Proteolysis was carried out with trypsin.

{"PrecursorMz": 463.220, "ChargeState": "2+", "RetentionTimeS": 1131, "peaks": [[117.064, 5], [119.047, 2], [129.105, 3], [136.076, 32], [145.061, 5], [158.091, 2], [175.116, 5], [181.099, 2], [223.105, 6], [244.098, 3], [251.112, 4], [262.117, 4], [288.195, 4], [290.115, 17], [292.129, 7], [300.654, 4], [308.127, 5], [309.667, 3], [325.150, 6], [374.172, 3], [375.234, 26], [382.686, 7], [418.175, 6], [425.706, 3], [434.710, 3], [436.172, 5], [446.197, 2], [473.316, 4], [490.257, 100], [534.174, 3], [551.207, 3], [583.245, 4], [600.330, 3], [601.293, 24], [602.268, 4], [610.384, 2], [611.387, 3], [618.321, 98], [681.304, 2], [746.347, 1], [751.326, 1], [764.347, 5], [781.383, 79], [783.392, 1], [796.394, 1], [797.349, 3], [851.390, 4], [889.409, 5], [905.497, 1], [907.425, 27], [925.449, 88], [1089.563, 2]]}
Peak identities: 175.116 [y1 +R]; 375.234 [y3 +SL]; 490.257 [y4 +D]; 618.321 [y5 +Q]; 309.667 [y5^2]; 781.383 [y6 +Y]; 434.710 [y7^2 +S]; 145.061 [b2 +GS]; 308.127 [b3 +Y]; 551.207 [b5 +QD]; 751.326 [b7 +SL]; 158.091 [y1-NH3]; 601.293 [y5-NH3]; 300.654 [y5-H2O^2]; 764.347 [y6-NH3]; 382.686 [y6-NH3^2]; 851.390 [y7-NH3]; 425.706 [y7-H2O^2]; 290.115 [b3-H2O]; 418.175 [b4-H2O]; 534.174 [b5-NH3]; 117.064 [a2]; 292.129 [int YQ]; 136.076 [immonium Y]
Possible peptides:
1. GSYQDSLR [0.99]
Elemental formula: C38H60N12O15
Calculated monoisotopic mass: 924.4301 Da
Share of listed intensity explained: 70%
Cleavages seen: 6 of 7
Precursor neutral mass: 924.425 Da
Order taken from the database: S6-L7